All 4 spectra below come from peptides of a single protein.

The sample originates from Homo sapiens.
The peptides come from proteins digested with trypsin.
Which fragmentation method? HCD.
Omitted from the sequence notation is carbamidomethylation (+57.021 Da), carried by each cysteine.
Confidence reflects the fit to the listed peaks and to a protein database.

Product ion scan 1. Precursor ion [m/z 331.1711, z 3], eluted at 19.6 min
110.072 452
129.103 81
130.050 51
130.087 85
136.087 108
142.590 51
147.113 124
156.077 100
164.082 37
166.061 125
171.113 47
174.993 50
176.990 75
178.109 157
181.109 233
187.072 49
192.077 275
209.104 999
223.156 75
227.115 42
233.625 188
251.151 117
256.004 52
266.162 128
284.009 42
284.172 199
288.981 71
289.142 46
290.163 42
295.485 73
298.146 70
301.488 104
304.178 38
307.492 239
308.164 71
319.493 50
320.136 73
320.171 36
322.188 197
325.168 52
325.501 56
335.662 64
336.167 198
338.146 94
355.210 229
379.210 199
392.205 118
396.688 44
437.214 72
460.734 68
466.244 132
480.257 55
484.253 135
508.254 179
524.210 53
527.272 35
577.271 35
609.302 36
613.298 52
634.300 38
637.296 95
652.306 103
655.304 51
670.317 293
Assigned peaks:
  147.113 y1 +K
  284.172 y2 +H
  142.590 y2^2
  355.210 y3 +A
  178.109 y3^2
  484.253 y4 +E
  613.298 y5 +E
  670.317 y6 +G
  335.662 y6^2
  392.205 y7^2 +L
  460.734 y8^2 +H
  307.492 y8^3
  209.104 b2 +AH
  322.188 b3 +L
  379.210 b4 +G
  508.254 b5 +E
  637.296 b6 +E
  129.103 y1-H2O
  130.087 y1-NH3
  266.162 y2-H2O
  466.244 y4-H2O
  233.625 y4-H2O^2
  298.146 y5-H2O^2
  652.306 y6-H2O
  304.178 b3-H2O
  181.109 a2
  480.257 a5
  609.302 a6
  325.168 p-H2O^3
  171.113 internal LG
  187.072 internal GE
  223.156 internal HL-CO
  251.151 internal HL
  320.136 internal EAH-H2O
  338.146 internal EAH
  437.214 internal HLGE
  110.072 imm. H
  325.501 p-H2O^3+i
Ranked matches:
#1 AHLGEEAHK, high

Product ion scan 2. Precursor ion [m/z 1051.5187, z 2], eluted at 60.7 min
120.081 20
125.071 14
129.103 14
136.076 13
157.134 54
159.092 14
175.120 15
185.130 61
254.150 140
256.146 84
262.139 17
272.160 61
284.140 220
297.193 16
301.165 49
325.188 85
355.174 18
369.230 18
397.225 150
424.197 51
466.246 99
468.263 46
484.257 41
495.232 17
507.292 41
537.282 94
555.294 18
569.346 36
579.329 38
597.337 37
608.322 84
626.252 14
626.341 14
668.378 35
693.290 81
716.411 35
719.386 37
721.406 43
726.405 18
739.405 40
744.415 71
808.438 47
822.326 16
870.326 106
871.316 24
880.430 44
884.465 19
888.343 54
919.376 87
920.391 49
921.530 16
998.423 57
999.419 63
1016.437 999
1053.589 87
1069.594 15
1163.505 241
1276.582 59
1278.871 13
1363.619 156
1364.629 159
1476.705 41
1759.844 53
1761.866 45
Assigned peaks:
  262.139 y2 +DK
  693.290 y6
  822.326 y7 +E
  919.376 y8 +P
  1016.437 y9 +P
  1163.505 y10 +F
  1276.582 y11 +L
  1363.619 y12 +S
  1476.705 y13 +L
  1759.844 y15 +PW
  880.430 y15^2
  185.130 b2 +AL
  272.160 b3 +S
  626.341 b6 +APW
  739.405 b7 +L
  129.103 y1-H2O
  998.423 y9-H2O
  999.419 y9-NH3
  254.150 b3-H2O
  325.188 b4-H2O
  608.322 b6-H2O
  721.406 b7-H2O
  808.438 b8-H2O
  921.530 b9-H2O
  157.134 a2
  256.146 internal PW-CO
  284.140 internal PW
  355.174 internal APW
  397.225 internal PWL
  468.263 internal APWL
  484.257 internal PWLS
  597.337 internal PWLSL
  120.081 imm. F
  159.092 imm. W
  1364.629 y12+i
Ranked matches:
#1 ALSAPWLSLFPPEGNMEDK, high

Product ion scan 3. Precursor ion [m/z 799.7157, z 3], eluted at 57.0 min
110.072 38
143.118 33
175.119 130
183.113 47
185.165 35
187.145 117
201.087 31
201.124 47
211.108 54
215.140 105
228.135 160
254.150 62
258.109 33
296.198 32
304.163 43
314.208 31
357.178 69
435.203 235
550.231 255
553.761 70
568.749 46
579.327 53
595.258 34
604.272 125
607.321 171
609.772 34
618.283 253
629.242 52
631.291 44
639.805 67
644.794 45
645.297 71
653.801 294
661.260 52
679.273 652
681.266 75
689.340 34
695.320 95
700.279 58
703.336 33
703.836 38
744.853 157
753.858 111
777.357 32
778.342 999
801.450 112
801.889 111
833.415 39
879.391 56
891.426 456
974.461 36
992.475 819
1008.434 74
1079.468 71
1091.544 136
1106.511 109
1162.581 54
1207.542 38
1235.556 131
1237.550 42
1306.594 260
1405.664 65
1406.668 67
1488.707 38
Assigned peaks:
  175.119 y1 +R
  304.163 y2 +Q[Deamidated]
  435.203 y3 +M
  550.231 y4 +D
  679.273 y5 +E
  778.342 y6 +V
  891.426 y7 +L
  992.475 y8 +T
  1091.544 y9 +V
  1162.581 y10 +A
  228.135 b2 +VQ
  357.178 b3 +E
  607.321 b5 +LH
  833.415 b7 +PE
  1106.511 b10 +SGE
  553.761 b10^2
  1235.556 b11 +E
  618.283 b11^2
  1306.594 b12 +A
  653.801 b12^2
  1405.664 b13 +V
  703.336 b13^2
  753.858 b14^2 +T
  661.260 y5-H2O
  974.461 y8-H2O
  211.108 b2-NH3
  609.772 b11-NH3^2
  644.794 b12-H2O^2
  1488.707 b14-H2O
  744.853 b14-H2O^2
  801.889 b15-NH3^2
  579.327 a5
  183.113 internal VT-H2O
  187.145 internal TL-CO
  201.087 internal EA
  201.124 internal VT
  215.140 internal TL
  258.109 internal QE
  296.198 internal VTL-H2O
  314.208 internal VTL
  629.242 internal PESGEE
  110.072 imm. H
  645.297 b12-H2O^2+i
  703.836 b13^2+i
  1406.668 b13+i
Ranked matches:
#1 VQELHPESGEEAVTLVEDMQ[Deamidated]R, high

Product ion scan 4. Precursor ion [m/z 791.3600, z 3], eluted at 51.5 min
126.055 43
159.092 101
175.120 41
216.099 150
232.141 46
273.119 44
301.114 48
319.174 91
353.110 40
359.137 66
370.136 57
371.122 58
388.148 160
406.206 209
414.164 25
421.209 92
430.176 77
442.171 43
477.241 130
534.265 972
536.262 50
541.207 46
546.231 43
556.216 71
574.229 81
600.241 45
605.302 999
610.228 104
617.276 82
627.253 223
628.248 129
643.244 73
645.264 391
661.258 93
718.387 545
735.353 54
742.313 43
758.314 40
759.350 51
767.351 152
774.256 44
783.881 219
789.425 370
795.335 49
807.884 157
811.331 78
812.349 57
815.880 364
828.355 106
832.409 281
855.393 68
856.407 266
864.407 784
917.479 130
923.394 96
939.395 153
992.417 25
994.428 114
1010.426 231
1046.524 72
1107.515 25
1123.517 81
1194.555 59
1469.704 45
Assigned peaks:
  175.120 y1 +R
  232.141 y2 +G
  319.174 y3 +S
  406.206 y4 +S
  477.241 y5 +A
  534.265 y6 +G
  605.302 y7 +A
  718.387 y8 +L
  789.425 y9 +A
  917.479 y10 +Q
  1046.524 y11 +E
  767.351 y16^2
  815.880 y17^2 +P
  864.407 y18^2 +P
  216.099 b2 +SQ
  273.119 b3 +G
  388.148 b4 +D
  574.229 b5 +W
  645.264 b6 +A
  742.313 b7 +P
  617.276 y13-NH3^2
  1469.704 y16-CH4SO
  735.353 y16-CH4SO^2
  783.881 y17-CH4SO^2
  832.409 y18-CH4SO^2
  370.136 b4-H2O
  371.122 b4-NH3
  556.216 b5-H2O
  627.253 b6-H2O
  546.231 a5
  301.114 internal QGD
  359.137 internal GDW
  421.209 internal PPPE
  430.176 internal GDWA
  159.092 imm. W
Ranked matches:
#1 SQGDWAPPPEGGM[Oxidation]EQALAGASSGR, high

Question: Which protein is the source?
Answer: Zinc finger protein 263 (ZNF263, O14978).

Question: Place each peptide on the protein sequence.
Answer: VQELHPESGEEAVTLVEDMQR (101-121), ALSAPWLSLFPPEGNMEDK (190-208), SQGDWAPPPEGGMEQALAGASSGR (341-364), AHLGEEAHK (427-435).

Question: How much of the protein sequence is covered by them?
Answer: Covered residues: 73/683 (11%).